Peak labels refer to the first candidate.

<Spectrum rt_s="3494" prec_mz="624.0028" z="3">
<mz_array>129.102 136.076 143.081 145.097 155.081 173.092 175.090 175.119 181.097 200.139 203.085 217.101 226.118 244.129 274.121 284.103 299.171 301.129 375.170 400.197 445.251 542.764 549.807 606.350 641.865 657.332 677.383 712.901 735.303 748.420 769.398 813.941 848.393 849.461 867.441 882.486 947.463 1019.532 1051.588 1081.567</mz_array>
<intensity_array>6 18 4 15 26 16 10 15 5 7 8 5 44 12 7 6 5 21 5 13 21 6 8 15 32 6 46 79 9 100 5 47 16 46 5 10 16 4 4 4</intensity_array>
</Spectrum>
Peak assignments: y1 (175.119), y4 (445.251), y6 (657.332), y10++ (549.807), y11++ (606.350), y12++ (641.865), y13++ (677.383), y14++ (712.901), y15++ (748.420), y16++ (813.941), y17++ (849.461), b2 (173.092), b3 (244.129), b4 (375.170), y8-NH3 (867.441), y10-NH3 (1081.567), b2-H2O (155.081), b3-H2O (226.118), a2 (145.097), internal-AA (143.081), internal-AM-CO (175.090), internal-AM (203.085), internal-AMA (274.121)
Leading candidate: ATAMAAAALTLARPDAAQR
Estimated probability: 0.99
Modified residues: none; Elemental formula: C78H136N26O25S; Calculated monoisotopic mass: 1868.9891 Da; Bonds covered: 11 of 18; Source protein: UDP-N-acetylglucosamine--N-acetylmuramyl-(pentapeptide) pyrophosphoryl-undecaprenol N-acetylglucosamine transferase (murG, A1BAL5); Position in protein: 334-352; Protein's organism: Paracoccus denitrificans; Observed mass: 1868.987 Da

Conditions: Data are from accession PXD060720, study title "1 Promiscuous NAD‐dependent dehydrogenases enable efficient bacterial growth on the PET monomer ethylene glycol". Derived from Paracoccus denitrificans SD1. Experimental condition: material: cells. Digested with trypsin. Note that the data were acquired on Orbitrap Exploris 480 with HCD fragmentation.